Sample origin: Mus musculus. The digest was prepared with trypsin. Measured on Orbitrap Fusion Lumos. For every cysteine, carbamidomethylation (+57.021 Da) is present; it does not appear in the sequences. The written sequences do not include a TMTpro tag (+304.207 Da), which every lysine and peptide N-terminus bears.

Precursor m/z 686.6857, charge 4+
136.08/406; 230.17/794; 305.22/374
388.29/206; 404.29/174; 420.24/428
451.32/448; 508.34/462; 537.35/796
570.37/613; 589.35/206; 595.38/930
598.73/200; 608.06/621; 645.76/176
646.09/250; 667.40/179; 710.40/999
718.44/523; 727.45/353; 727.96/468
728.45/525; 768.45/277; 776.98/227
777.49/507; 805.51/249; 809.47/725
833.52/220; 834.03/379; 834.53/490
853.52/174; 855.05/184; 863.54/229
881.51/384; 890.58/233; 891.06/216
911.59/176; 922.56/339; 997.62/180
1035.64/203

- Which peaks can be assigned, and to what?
  451.32	y1+
508.34	y2+
595.38	y3+
710.40	y4+
809.47	y5+
922.56	y6+
1035.64	y7+
420.24	b1+
805.51	b6++
537.35	b6+++
855.05	b7++
570.37	b7+++
911.59	b8++
608.06	b8+++
645.76	b9+++
305.22	cleaved tag
646.09	b9+++ iso1

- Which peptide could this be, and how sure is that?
  DKPLKDVIIVDSGK 99%